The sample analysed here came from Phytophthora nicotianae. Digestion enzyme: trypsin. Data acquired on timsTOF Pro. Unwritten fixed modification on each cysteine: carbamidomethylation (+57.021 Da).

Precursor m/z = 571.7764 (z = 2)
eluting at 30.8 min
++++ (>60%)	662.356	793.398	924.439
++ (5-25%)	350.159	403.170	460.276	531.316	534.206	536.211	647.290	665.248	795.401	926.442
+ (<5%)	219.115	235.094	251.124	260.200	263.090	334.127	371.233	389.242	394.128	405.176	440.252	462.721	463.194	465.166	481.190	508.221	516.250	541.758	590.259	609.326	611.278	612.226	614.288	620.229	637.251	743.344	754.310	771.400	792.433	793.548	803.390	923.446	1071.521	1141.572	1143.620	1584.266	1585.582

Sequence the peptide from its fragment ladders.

Charge 2+ and m/z 571.7764 put the neutral mass of the precursor at 1141.538 Da.

The y series is read from the C-terminus and starts from water plus a proton (19.018):
y2 260.200: +241.182 = possibly K + L/I
y3 389.242: +129.042 = tentatively E
y4 460.276: +71.034 = A
y5 531.316: +71.040 = A
y6 662.356: +131.040 = M
y7 793.398: +131.042 = M
y8 924.439: +131.041 = M
y9 1071.521: +147.082 = F
Remainder from the last y ion to MH+: 71.02 = A

In the b series, reading runs from the N-terminus and begins at a proton (1.007):
b2 219.115: +218.108 = possibly A + F
b3 350.159: +131.044 = M
b4 481.190: +131.031 = M
b5 612.226: +131.036 = M
b7 754.310: +142.084 = tentatively A + A
Taking water and the last b ion from MH+ leaves 370.22 = a stretch that the mass alone does not identify

Partial sequence: AFMMMAA<gap 129.042><gap 241.182>.

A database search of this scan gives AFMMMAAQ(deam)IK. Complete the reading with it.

Q(deam) accounts for the 129.042 gap (calc. 129.043).
IK accounts for the 241.182 gap (calc. 241.179).
The whole peptide comes to 1141.533 Da, against 1141.538 measured.

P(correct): 99%
Ion assignments: b2 at 219.115 | int(MM-CO) at 235.094 | y2 at 260.200 | int(MM) at 263.090 | int(MMA) at 334.127 | b3 at 350.159 | y3-H2O at 371.233 | y3 at 389.242 | int(MMM) at 394.128 | y4 at 460.276 | y8^2 at 462.721 | int(MMMA) at 465.166 | b4 at 481.190 | y5 at 531.316 | b5 at 612.226 | y6 at 662.356 | b6-H2O at 665.248 | b7 at 754.310 | y7 at 793.398 | y8 at 924.439 | y9 at 1071.521